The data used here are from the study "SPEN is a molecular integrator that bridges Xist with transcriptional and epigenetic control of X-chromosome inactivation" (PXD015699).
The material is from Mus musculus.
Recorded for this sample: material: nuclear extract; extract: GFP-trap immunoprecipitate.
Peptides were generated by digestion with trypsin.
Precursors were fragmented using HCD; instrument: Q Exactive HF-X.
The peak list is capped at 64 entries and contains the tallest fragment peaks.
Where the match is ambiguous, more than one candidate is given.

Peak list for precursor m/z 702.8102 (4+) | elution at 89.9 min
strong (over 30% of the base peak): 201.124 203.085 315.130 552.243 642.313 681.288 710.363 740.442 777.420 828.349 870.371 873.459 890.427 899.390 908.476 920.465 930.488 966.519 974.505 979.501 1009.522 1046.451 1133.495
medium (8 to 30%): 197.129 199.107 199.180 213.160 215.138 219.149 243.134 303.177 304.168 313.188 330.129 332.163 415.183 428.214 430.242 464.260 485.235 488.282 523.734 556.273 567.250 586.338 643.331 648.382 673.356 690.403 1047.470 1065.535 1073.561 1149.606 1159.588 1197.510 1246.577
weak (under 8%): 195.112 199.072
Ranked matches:
1. AMFDSDFKQAEEYLSFAFEHCHR, probability 0.90
Molecular formula: C126H174N32O38S2
Bond coverage: 9 of 22
Species: Mus musculus
Observed mass: 2807.212 Da
Stretches of unproven order: A1-M2, F3-Y13, C21-R23
Peak identities: b2 = 203.085; int(AEE) = 330.129; y3 = 415.183; y8++ = 523.734; y4 = 552.243; y9++ = 567.250; y5 = 681.288; y6 = 828.349; y7 = 899.390; y8 = 1046.451; y9 = 1133.495; b20++ = 1197.510; y10 = 1246.577